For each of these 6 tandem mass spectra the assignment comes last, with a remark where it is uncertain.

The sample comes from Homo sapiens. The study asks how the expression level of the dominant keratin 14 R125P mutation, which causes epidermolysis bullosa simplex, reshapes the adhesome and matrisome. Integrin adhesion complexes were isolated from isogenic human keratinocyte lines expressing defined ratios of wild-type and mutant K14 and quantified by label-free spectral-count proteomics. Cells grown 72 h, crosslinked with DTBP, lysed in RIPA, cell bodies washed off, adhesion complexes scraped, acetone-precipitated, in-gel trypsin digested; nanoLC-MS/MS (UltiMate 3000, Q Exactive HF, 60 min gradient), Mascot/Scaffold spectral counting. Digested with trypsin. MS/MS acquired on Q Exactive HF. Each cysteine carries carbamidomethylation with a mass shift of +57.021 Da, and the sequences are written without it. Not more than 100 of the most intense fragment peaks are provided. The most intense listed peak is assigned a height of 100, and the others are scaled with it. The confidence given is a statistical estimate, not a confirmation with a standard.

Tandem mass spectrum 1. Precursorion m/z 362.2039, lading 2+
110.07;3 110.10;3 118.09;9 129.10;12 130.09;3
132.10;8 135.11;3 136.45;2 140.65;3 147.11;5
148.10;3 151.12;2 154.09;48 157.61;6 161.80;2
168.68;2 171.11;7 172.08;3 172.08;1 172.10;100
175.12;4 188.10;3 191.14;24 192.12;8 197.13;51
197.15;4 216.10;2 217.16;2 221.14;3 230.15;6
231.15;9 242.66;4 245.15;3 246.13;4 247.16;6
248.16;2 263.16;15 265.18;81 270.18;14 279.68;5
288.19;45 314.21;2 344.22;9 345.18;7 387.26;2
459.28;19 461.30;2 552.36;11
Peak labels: no assignments
Best match: no reliable match

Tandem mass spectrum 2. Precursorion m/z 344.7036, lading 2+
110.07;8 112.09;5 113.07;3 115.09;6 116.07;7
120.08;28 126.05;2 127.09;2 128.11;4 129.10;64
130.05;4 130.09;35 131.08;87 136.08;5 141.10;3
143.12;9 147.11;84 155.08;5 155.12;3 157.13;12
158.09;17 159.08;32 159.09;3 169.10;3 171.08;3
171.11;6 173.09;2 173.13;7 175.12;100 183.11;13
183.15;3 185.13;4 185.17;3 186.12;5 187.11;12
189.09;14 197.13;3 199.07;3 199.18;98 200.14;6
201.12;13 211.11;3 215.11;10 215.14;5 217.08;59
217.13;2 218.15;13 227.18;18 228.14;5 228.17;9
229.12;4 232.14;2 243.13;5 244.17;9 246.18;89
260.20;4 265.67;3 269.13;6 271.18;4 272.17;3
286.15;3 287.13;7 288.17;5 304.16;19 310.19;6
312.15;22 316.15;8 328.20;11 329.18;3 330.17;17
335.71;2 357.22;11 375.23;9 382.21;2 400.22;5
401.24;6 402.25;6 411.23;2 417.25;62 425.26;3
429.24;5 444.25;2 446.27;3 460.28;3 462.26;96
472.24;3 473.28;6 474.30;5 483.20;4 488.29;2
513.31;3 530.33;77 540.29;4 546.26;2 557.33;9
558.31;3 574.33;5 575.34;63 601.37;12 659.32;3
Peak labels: 147.11: y1+, 218.15: y2+, 417.25: y4+, 530.33: y5+, 265.67: y5++, 601.37: y6+, 159.08: b2+, 400.22: b4+, 129.10: y1-H2O+, 130.09: y1-NH3+, 200.14: y2-H2O+, 201.12: y2-NH3+, 271.18: y3-H2O+, 513.31: y5-NH3+, 382.21: b4-H2O+, 131.08: a2+, 244.17: a3+
Best match: SALQAAK (45%); or SAIQAAK (45%); or something else (10%)

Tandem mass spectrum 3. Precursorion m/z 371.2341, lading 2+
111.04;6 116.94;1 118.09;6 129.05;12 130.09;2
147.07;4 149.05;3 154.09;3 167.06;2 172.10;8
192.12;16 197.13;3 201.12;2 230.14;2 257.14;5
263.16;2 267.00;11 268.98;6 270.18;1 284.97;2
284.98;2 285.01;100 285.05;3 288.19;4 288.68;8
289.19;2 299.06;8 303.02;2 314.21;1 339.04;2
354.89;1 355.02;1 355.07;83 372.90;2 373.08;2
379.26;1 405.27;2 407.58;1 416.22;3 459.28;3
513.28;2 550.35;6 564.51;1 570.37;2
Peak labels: no assignments
Best match: unassigned

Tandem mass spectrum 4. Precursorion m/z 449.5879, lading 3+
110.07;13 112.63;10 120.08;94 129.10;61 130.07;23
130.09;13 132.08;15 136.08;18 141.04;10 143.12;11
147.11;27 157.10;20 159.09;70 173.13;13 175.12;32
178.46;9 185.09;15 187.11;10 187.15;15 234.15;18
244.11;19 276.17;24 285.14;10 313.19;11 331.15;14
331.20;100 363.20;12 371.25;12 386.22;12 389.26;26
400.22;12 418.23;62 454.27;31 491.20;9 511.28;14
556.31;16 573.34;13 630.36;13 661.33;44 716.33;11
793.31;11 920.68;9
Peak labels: 147.11: y1+, 234.15: y2+, 331.20: y3+, 418.23: y4+, 661.33: y6+, 276.17: b2+, 389.26: b3+, 573.34: b5+, 129.10: y1-H2O+, 130.09: y1-NH3+, 313.19: y3-H2O+, 157.10: y3-H2O++, 400.22: y4-H2O+, 371.25: b3-H2O+, 556.31: b5-NH3+, 185.09: PS internal, 244.11: GW internal, 120.08: imm(F), 159.09: imm(W)
Best match: FKIPSLGWSPSK (99%)

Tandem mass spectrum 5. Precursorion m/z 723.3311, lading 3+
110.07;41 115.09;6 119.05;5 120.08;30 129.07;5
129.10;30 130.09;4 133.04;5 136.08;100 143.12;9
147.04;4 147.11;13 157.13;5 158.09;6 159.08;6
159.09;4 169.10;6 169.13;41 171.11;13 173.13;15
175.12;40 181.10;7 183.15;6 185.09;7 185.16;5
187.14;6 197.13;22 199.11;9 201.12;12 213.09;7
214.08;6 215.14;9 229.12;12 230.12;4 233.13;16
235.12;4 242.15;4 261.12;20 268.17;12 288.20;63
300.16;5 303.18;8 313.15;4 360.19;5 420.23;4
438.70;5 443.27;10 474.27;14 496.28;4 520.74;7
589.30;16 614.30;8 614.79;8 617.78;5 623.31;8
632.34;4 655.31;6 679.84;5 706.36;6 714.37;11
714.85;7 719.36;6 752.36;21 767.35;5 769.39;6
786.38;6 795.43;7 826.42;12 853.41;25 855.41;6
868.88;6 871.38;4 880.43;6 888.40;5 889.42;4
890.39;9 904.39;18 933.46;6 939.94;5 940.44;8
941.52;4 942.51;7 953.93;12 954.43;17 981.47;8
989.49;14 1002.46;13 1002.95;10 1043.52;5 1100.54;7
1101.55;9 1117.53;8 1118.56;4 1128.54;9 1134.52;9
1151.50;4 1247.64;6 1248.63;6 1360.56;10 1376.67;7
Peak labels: no assignments
Best match: unknown

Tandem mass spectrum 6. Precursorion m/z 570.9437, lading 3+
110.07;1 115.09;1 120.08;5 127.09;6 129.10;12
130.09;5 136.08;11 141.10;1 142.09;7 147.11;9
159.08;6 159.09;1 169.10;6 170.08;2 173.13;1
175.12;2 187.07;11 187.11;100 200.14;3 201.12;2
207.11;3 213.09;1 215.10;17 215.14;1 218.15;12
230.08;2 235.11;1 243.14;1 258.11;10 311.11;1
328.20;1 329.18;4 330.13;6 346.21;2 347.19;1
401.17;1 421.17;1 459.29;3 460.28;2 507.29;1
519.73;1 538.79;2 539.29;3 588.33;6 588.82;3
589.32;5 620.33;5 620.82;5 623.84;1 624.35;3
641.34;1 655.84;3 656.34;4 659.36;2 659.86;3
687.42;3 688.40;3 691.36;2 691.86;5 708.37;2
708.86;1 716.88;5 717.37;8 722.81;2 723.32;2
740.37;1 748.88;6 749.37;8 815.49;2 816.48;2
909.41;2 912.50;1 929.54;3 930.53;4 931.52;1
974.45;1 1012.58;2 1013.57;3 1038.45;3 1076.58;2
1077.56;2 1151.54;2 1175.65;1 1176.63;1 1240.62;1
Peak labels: no assignments
Best match: unknown